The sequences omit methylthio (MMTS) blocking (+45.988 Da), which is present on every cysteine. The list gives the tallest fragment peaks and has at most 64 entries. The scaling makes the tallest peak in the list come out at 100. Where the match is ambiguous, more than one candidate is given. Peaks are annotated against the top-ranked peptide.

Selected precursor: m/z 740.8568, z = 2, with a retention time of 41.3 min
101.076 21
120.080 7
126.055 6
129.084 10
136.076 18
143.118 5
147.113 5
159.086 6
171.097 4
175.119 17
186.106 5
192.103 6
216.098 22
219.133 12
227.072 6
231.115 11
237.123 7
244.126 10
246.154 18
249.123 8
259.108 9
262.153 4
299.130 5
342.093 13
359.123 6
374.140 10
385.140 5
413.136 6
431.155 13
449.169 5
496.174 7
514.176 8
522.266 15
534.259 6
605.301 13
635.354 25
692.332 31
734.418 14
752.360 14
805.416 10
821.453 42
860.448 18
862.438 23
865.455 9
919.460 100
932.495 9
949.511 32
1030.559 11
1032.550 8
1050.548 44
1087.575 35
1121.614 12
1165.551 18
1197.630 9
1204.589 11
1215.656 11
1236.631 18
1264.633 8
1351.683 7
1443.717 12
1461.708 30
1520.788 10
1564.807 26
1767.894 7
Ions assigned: 120.080 [imm. F], 175.119 [y1], 249.123 [a2], 259.108 [b2-H2O], 262.153 [y2], 374.140 [b3-H2O], 431.155 [b4-H2O], 449.169 [b4], 605.301 [y7], 692.332 [y8], 805.416 [y9], 862.438 [y10], 919.460 [y11], 1032.550 [y12], 1204.589 [y14]
Top candidate: EFDGIGGLSGGGATSR
Certainty: 0.99
Modified residues: none
Precursor error: +2.5 ppm
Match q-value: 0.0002
Source protein: Galactocerebrosidase (galc, A0AAD8D1B7)
Likely interfering peptide: QDDATQSVIFEAR/2 at m/z 740.36, with 246.154 [y2], 359.123 [b3], 522.266 [y4], 635.354 [y5], 734.418 [y6], 821.453 [y7], 949.511 [y8]

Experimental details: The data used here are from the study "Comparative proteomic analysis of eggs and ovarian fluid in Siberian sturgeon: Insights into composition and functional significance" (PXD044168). Biological source: Acipenser baerii. Protease for the digest: trypsin. MS used: Orbitrap Exploris 480.